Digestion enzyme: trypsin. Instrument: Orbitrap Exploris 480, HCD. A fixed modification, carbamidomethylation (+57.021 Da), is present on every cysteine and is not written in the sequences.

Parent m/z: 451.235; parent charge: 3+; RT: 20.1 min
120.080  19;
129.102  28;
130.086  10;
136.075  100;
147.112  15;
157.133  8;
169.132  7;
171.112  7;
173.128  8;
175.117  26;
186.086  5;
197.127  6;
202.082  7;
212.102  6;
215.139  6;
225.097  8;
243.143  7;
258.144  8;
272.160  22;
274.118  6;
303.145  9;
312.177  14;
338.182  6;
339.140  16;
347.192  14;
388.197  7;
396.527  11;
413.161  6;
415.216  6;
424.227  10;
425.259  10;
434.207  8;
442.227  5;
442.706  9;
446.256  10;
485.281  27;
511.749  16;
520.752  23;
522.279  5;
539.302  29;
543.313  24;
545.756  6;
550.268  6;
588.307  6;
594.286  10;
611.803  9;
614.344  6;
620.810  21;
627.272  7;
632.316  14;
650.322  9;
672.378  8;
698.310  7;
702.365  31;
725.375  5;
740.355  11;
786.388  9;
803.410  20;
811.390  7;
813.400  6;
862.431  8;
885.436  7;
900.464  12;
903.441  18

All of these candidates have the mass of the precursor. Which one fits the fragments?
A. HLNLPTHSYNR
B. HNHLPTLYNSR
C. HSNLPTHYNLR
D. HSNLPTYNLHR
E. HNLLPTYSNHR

D.

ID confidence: 0.99
What each peak is: Imm-Y at 136.075, y_1 at 175.117, SN internal at 202.082, b_2 at 225.097, y_2 at 312.177, b_3 at 339.140, y_3 at 425.259, y_7-NH3++ at 442.227, b_9-H2O++ at 511.749, y_4-NH3 at 522.279, y_4 at 539.302, b_6-H2O at 632.316, b_6 at 650.322, y_5 at 702.365, y_6-NH3 at 786.388, y_6 at 803.410, y_7 at 900.464